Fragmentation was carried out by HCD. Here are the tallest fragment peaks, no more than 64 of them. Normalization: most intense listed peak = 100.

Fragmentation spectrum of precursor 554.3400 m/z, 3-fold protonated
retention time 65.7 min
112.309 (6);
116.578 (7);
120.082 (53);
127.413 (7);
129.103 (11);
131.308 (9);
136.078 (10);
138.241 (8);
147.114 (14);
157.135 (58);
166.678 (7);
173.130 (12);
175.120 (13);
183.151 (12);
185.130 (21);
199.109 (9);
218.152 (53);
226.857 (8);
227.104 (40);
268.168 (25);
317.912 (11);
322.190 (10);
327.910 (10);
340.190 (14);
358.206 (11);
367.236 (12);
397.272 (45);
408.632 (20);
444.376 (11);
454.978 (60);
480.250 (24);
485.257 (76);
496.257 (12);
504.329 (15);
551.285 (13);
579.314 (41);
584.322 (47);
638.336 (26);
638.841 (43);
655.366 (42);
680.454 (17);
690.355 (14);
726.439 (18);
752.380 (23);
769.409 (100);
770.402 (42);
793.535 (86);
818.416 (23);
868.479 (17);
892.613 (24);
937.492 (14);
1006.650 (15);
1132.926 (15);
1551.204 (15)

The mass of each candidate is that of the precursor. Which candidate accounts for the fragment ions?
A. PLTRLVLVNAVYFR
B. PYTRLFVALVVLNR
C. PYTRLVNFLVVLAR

Option A. In terms of matched b and y ions, the counts are 12 for A, 1 for B and 1 for C.

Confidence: firm
Annotated peaks: y1 = 175.12, y2 = 322.19, y3 = 485.26, y4 = 584.32, y5 = 655.37, y6 = 769.41, y7 = 868.48, b6 = 680.45, b7 = 793.54, b7 2+ = 397.27, b8 = 892.61, b9 = 1006.65, y5-NH3 = 638.34, y6-NH3 = 752.38, a2 = 183.15, Imm-F = 120.08, Imm-Y = 136.08